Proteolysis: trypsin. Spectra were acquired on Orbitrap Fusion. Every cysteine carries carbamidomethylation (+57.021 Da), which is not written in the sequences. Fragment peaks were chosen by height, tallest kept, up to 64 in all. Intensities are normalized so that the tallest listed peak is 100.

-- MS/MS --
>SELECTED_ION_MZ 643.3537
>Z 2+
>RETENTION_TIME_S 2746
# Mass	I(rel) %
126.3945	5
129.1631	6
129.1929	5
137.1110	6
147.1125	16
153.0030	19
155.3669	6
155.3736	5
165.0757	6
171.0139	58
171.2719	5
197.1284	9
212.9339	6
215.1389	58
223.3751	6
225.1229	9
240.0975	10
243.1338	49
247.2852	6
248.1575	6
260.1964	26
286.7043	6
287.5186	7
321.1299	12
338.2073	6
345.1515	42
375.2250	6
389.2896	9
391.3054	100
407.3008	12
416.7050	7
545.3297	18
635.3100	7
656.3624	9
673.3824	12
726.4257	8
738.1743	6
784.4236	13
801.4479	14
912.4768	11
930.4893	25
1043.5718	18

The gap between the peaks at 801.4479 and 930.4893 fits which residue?
The residue mass of glutamate (E) is 129.0426, which matches the gap of 129.0414.

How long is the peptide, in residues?
Residue count: 11.

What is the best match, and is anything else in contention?
ELLEQQGIDIK (very high, 99%)

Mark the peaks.
215.14 a2 | 243.13 b2 | 260.20 y2 | 930.49 y8 | 545.33 y5 | 1043.57 y9 | 147.11 y1 | 801.45 y7 | 784.42 y7-NH3 | 673.38 y6 | 912.48 y8-H2O | 225.12 b2-H2O | 656.36 y6-NH3 | 338.21 b3-H2O | 375.23 y3